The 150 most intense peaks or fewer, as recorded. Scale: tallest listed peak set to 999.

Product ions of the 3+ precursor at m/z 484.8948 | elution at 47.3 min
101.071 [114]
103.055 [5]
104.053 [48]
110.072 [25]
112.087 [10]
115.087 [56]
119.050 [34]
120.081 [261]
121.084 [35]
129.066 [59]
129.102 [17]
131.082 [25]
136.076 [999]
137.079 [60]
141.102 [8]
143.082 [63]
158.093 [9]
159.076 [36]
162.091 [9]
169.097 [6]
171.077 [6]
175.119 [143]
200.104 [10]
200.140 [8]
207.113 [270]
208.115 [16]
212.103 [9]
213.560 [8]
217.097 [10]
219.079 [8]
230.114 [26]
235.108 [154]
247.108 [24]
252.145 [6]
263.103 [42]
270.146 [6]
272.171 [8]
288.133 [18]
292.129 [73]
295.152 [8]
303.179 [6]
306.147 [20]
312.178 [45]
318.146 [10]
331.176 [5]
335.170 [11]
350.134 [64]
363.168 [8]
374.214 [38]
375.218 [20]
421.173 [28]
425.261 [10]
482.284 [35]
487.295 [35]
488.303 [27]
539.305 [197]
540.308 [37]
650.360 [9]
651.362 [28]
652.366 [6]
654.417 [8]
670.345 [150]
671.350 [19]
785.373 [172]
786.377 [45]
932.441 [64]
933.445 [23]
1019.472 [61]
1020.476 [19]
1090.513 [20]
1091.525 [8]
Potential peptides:
1. GAYAASFDMGGLHR | 99%
Modified residues: none
Elemental formula: C63H93N19O19S
Precursor mass error: +0.7 ppm
Residues the ladder does not order: G1-A2
Labelled peaks:
136.076	imm. Y
207.113	internal AY-CO
120.081	imm. F
539.305	y5+
785.373	y7+
235.108	internal AY
670.345	y6+
175.119	y1+
101.071	a2+
292.129	b3+
350.134	internal SFD
932.441	y8+
143.082	internal AA
1019.472	y9+
137.079	imm. Y isotope
129.066	b2+
115.087	internal AA-CO
104.053	imm. M
312.178	y2+
786.377	y7+ isotope
263.103	internal FD
540.308	y5+ isotope
159.076	internal AS
121.084	imm. F isotope
482.284	y4+
421.173	internal ASFD
230.114	internal AAS
131.082	internal AS-CO
110.072	imm. H
933.445	y8+ isotope
1090.513	y10+
306.147	internal AYA
671.350	y6+ isotope
1020.476	y9+ isotope
208.115	internal AY-CO isotope
335.170	a4+
425.261	y3+
112.087	imm. R-NH3
158.093	y1-NH3+
212.103	internal AAS-H2O
1091.525	y10+ isotope
363.168	b4+
295.152	y2-NH3+

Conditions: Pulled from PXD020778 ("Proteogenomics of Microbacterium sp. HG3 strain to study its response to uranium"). Species: Microbacterium sp. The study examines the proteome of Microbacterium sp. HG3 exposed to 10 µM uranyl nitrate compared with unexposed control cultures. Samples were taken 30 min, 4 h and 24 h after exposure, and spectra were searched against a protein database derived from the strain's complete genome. Enzyme used for proteolysis: trypsin. These spectra were measured on Q Exactive HF.